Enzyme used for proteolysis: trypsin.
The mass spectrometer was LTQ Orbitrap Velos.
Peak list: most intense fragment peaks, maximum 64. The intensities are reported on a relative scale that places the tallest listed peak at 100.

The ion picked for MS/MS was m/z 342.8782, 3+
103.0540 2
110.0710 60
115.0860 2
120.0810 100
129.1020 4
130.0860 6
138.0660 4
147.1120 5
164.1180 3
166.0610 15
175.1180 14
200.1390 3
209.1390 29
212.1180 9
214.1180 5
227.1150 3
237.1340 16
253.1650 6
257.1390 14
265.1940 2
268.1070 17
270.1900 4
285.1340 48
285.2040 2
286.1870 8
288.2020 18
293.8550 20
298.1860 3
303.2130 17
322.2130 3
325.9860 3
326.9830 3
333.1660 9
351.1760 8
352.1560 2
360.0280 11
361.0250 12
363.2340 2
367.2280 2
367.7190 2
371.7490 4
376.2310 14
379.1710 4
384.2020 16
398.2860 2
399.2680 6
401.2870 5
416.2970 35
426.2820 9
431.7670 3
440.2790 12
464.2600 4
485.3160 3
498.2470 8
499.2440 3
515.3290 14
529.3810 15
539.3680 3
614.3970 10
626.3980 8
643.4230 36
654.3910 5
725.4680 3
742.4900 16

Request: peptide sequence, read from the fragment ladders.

The precursor sits at m/z 342.8782 with charge 3+, so the neutral mass is 1025.613 Da.

y series from the C-terminal end, starting value H2O + H+ (19.018):
y1 147.1120: +128.0942 = K
y2 303.2130: +156.1010 = R
y3 416.2970: +113.0840 = L/I
y4 529.3810: +113.0840 = L/I
y5 643.4230: +114.0420 = N
y6 742.4900: +99.0670 = V
Mass difference, last y ion to MH+: 284.13 = perhaps F + H (order unknown)

b series, read from the N-terminus, beginning at a proton (1.007):
b2 285.1340: +284.1267 = perhaps F + H (order unknown)
b3 384.2020: +99.0680 = V
b4 498.2470: +114.0450 = N

These singly charged ions give only part of the sequence: [284.1267]VNLLRK. L = Leu or Ile.

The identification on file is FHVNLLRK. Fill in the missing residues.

FH weighs 284.127, for the gap of 284.1267.
The peptide's calculated mass is 1025.613 Da.

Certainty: 99%
What each peak is: 120.08 imm F, 110.07 imm H, 285.13 b2, 643.42 y5, 416.30 y3, 209.14 internal HV-28, 293.86 y7(3+), 303.21 y2, 742.49 y6, 384.20 b3, 237.13 internal HV, 529.38 y4, 257.14 a2, 440.28 y7(2+), 351.18 internal HVN, 626.40 y5-17, 286.19 y2-17, 498.25 b4, 130.09 y1-17, 399.27 y3-17, 214.12 internal VN, 147.11 y1, 371.75 y6(2+), 129.10 y1-18, 464.26 internal HVNL, 270.19 internal LR, 725.47 y6-17, 322.21 y5(2+), 431.77 y7-17(2+), 200.14 y3-17(2+), 363.23 y6-17(2+), 265.19 y4(2+), 285.20 y2-18, 398.29 y3-18